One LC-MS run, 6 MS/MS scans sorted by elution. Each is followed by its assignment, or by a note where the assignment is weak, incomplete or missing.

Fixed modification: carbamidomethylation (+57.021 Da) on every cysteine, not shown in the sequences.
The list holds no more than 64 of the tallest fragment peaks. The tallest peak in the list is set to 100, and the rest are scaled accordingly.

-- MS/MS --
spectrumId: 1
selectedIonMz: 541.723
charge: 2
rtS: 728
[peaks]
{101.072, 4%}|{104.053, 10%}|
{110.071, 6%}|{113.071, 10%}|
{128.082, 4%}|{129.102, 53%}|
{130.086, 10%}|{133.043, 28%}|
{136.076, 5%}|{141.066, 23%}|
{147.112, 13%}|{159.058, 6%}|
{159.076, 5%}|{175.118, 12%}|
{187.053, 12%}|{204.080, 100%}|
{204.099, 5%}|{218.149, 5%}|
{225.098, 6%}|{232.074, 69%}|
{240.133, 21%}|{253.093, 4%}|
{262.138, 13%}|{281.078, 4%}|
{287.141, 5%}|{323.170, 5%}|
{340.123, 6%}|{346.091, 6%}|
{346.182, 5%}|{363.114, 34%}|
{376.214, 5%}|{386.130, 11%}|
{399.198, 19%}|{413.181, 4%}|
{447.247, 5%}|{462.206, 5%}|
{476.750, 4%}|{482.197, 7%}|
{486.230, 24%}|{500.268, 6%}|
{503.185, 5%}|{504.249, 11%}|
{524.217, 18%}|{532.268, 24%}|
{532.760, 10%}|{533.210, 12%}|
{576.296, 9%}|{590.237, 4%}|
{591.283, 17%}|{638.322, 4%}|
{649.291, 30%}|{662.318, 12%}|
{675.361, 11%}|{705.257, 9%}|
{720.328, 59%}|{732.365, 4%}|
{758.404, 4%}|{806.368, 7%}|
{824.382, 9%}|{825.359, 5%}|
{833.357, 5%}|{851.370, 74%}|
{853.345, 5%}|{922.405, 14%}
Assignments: y1 (147.112), y2 (262.138), y3 (399.198), y4 (486.230), y5 (649.291), y6 (720.328), y7 (851.370), y8 (922.405), b2 (232.074), b3 (363.114), y1-H2O (129.102), y1-NH3 (130.086), y7-H2O (833.357), a1 (133.043), a2 (204.080), precursor-NH3^2 (533.210), internal SH (225.098), internal HD (253.093), internal SHD (340.123), internal YSHD (503.185), immonium M (104.053), immonium H (110.071), immonium Y (136.076)
Candidate: CAMAYSHDK, 0.99
Calculated mass: 1081.4321 Da
Protein match: DUF3700 domain-containing protein (AXG93_1593s1030, A0A176WNU6)
Position in protein: 52-60
Order not fixed by the main ion series: none

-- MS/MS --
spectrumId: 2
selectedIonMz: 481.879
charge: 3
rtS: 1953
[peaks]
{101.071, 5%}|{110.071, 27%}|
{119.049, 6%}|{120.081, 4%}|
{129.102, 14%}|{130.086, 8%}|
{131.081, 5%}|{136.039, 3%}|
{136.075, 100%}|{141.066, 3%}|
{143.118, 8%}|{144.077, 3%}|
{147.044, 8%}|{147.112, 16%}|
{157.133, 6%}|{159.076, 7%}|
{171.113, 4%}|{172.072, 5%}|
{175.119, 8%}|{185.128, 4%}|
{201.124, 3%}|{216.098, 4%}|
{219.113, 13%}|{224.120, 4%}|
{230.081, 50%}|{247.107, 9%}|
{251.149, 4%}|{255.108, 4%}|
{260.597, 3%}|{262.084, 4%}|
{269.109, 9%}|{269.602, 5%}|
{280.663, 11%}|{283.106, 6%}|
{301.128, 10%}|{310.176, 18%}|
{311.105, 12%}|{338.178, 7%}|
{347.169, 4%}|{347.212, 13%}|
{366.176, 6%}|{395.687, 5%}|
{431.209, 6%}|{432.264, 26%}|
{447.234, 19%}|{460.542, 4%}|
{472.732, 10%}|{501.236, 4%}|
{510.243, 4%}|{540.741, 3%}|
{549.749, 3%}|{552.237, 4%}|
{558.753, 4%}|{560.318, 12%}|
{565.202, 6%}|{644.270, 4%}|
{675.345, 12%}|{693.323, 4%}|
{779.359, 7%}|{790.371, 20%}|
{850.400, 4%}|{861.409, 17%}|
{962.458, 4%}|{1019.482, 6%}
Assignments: y1 (147.112), y2 (310.176), y3 (447.234), y3^2 (224.120), y4 (560.318), y4^2 (280.663), y5 (675.345), y5^2 (338.178), y6 (790.371), y6^2 (395.687), y7 (861.409), y7^2 (431.209), y8 (962.458), y9 (1019.482), y9^2 (510.243), b2 (311.105), y1-H2O (129.102), y1-NH3 (130.086), y8-H2O^2 (472.732), y9-H2O^2 (501.236), y10-NH3^2 (558.753), b2-CH4SO (247.107), b5-H2O (565.202), precursor-CH4SO^3 (460.542), internal GT-CO (131.081), internal GT-H2O (141.066), internal NG-CO (144.077), internal GT (159.076), internal NG (172.072), internal LH (251.149), internal M[Oxidation]N (262.084), internal HY (301.128), internal DLH (366.176), immonium H (110.071), immonium Y (136.075)
Candidate: YM[Oxidation]NGTADDLHYK, 0.99
Calculated mass: 1442.6136 Da
Order not fixed by the main ion series: Y1-M2

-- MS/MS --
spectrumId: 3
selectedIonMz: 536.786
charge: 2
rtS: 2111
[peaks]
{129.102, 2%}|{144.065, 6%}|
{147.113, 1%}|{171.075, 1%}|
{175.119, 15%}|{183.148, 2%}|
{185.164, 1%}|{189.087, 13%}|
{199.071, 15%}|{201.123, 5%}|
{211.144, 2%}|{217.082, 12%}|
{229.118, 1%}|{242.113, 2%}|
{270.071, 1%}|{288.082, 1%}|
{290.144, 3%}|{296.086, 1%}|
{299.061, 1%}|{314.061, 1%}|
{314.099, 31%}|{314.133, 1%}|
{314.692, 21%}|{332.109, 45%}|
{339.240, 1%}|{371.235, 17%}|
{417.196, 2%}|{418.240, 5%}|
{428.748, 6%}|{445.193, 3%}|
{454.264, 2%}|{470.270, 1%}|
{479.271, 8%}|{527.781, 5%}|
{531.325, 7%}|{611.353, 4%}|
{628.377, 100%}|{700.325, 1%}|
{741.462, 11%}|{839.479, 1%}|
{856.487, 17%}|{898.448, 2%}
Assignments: y1 (175.119), y2 (290.144), y3 (418.240), y4 (531.325), y5 (628.377), y5^2 (314.692), y6 (741.462), y6^2 (371.235), y7 (856.487), y7^2 (428.748), y8^2 (479.271), b2 (217.082), b3 (332.109), b4 (445.193), b8 (898.448), y5-NH3 (611.353), y8-H2O^2 (470.270), b2-H2O (199.071), b3-H2O (314.099), a2 (189.087), a4 (417.196), precursor-H2O^2 (527.781), internal LP-CO (183.148), internal DL-CO (201.123), internal LP (211.144), internal DL (229.118), internal PLK (339.240), internal PLKD (454.264)
Candidate: DTDLPLKDR, 0.99
Calculated mass: 1071.5560 Da
Protein match: Uncharacterized protein (AXG93_2294s1090, A0A176WFB3)
Position in protein: 106-114
Order not fixed by the main ion series: none

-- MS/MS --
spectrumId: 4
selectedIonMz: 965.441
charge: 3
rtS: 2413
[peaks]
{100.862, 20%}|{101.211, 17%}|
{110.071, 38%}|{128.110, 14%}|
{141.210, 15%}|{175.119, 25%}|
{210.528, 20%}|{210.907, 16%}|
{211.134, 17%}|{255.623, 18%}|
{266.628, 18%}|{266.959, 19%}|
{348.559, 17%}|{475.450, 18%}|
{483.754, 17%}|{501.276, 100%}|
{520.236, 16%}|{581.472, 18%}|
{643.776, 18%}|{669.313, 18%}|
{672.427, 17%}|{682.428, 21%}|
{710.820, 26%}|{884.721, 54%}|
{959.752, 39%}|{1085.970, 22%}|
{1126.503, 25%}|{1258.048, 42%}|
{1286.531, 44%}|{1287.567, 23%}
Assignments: y1 (175.119), y4 (501.276), y9^2 (520.236), y10 (1126.503), y11 (1286.531), y11^2 (643.776), y24^2 (1258.048), y25^3 (884.721), b13^2 (669.313), b14-H2O^2 (710.820), precursor-NH3^3 (959.752), immonium H (110.071)
Candidate: LEHGTNADVQNSATAVCSANESHPQTR, 0.60

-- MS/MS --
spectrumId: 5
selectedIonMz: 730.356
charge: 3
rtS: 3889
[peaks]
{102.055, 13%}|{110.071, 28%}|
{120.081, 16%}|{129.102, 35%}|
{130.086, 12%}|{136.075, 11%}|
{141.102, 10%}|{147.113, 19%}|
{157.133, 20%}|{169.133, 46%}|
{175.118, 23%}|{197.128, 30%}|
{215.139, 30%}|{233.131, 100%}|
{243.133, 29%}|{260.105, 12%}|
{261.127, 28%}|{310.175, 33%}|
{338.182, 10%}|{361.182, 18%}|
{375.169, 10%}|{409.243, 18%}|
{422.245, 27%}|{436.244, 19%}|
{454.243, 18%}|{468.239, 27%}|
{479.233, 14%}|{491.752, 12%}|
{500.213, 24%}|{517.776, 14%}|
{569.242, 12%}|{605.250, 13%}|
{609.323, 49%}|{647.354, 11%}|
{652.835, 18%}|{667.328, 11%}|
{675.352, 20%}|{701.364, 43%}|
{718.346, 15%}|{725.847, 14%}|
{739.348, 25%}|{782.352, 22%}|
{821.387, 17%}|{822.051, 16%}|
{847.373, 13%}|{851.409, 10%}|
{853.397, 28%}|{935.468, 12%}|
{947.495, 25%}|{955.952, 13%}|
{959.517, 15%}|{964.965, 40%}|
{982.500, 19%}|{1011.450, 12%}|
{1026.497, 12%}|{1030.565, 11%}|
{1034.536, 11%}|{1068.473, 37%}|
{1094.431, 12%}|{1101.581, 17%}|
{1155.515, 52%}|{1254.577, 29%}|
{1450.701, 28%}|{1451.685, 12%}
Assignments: y1 (147.113), y2 (310.175), y3 (409.243), y5 (667.328), y6 (782.352), y7 (853.397), y9 (1011.450), y10 (1068.473), y11 (1155.515), y12 (1254.577), y14 (1450.701), y14^2 (725.847), y16^2 (851.409), y18^2 (964.965), b2 (261.127), b3 (375.169), b6 (739.348), b8 (935.468), b8^2 (468.239), b9 (1034.536), b9^2 (517.776), y1-H2O (129.102), y1-NH3 (130.086), y18-H2O^2 (955.952), b2-CH4SO (197.128), b6-CH4SO (675.352), b6-H2O^2 (361.182), a2 (233.131), internal NLNH (479.233), immonium E (102.055), immonium H (110.071), immonium Y (136.075)
Candidate: M[Oxidation]LNLNHPVVSGGTADEEVYK, 0.99
Calculated mass: 2188.0470 Da
Order not fixed by the main ion series: M1-L2, N5-H6, P7-V8, G12-T13

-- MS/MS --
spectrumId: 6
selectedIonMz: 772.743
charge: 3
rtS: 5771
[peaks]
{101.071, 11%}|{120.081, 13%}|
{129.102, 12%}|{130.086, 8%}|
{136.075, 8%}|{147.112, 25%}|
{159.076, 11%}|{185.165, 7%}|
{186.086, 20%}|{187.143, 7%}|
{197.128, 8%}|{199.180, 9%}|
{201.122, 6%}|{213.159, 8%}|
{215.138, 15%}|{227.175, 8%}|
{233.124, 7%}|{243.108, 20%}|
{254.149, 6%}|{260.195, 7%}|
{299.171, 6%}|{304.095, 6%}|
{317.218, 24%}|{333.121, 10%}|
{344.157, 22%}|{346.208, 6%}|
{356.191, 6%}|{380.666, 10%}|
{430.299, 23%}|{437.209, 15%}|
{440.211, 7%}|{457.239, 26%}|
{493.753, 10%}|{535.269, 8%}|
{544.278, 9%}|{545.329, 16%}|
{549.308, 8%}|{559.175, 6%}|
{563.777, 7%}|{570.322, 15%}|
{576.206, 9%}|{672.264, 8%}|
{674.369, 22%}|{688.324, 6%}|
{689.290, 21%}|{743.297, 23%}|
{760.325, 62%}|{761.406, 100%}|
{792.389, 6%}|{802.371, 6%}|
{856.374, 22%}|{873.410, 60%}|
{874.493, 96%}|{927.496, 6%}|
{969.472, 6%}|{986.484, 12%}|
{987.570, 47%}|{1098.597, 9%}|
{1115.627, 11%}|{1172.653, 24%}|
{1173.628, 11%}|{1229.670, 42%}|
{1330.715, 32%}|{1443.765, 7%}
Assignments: y1 (147.112), y2 (260.195), y3 (317.218), y4 (430.299), y5 (545.329), y6 (674.369), y7 (761.406), y8 (874.493), y9 (987.570), y10 (1115.627), y11 (1172.653), y12 (1229.670), y13 (1330.715), b2 (186.086), b3 (333.121), b5 (576.206), b6 (689.290), b7 (760.325), b8 (873.410), b9 (986.484), y1-H2O (129.102), y1-NH3 (130.086), y10-NH3 (1098.597), y10-H2O^2 (549.308), b5-NH3 (559.175), b6-NH3 (672.264), b7-NH3 (743.297), b8-NH3 (856.374), b9-NH3 (969.472), internal TG (159.076), internal LT-CO (187.143), internal LT-H2O (197.128), internal IL-CO (199.180), internal IS (201.122), internal LT (215.138), internal IL (227.175), internal GGQ (243.108), internal GQL (299.171), internal TGGQ (344.157), internal GGQL (356.191), immonium Q (101.071)
Candidate: ANM[Oxidation]QDLAILTGGQLISEDLGLK, 0.99
Calculated mass: 2315.2043 Da
Order not fixed by the main ion series: A1-N2, Q4-D5

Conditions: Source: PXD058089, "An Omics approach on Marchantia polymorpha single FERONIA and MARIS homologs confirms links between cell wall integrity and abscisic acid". The sample comes from Marchantia polymorpha. Recorded for this sample: run type: fraction series; material: thallus with rhizoids; pooled conditions: Tak-1, Tak-2, Mpfer-1, Mpmri-1; extract: strong cation exchange fractionation; fraction: SCX fraction 7. Enzyme used for proteolysis: trypsin. Measured on Q Exactive Plus (HCD).